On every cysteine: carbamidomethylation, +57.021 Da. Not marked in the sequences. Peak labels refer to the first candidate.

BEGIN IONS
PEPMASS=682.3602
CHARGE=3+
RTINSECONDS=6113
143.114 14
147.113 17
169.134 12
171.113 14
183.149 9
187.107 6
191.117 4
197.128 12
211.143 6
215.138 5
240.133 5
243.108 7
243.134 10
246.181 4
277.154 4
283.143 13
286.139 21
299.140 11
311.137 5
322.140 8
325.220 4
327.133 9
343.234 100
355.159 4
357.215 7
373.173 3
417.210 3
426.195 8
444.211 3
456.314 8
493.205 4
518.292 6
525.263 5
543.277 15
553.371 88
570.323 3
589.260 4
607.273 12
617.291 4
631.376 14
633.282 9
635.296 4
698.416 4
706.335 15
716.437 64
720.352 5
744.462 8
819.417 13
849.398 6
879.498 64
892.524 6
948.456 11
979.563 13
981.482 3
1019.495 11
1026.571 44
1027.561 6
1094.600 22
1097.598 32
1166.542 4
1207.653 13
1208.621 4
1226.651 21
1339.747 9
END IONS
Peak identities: 343.234: y3, 553.371: y5, 716.437: y6, 879.498: y7, 1026.571: y8, 1097.598: y9, 286.139: b3, 1226.651: y10, 147.113: y1, 706.335: b7, 543.277: b6, 171.113: b2, 283.143: internal FY-CO, 819.417: b8, 197.128: internal PV, 169.134: internal PV-CO, 1019.495: b10, 299.140: internal YY-CO, 948.456: b9, 243.134: internal LE, 183.149: internal PL-CO, 327.133: internal YY, 1339.747: y11, 456.314: y4, 322.140: internal SAY, 187.107: internal VS, 211.143: internal PL, 525.263: b6-H2O, 311.137: internal FY, 215.138: internal LE-CO, 1208.621: y10-H2O, 277.154: internal YL, 325.220: y3-H2O, 246.181: y2, 373.173: internal ADVS
First choice: VADVSAYLEAFYYPLPVK
Estimated confidence: very strong
Mods: none | Explained intensity: 77% | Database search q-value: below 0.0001 | Organism: Sordaria macrospora | Observed mass: 2044.059 Da

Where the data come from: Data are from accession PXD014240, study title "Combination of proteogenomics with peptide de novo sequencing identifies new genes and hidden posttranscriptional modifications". Material from Sordaria macrospora was analysed. Sample details: strain: R19027 (wild type); genotype: wild type; genome: PRJNA391581; material: mycelium; time: 7 days; medium: BMM liquid medium; method: trypsin digestion, pH 8. Digestion was done with trypsin.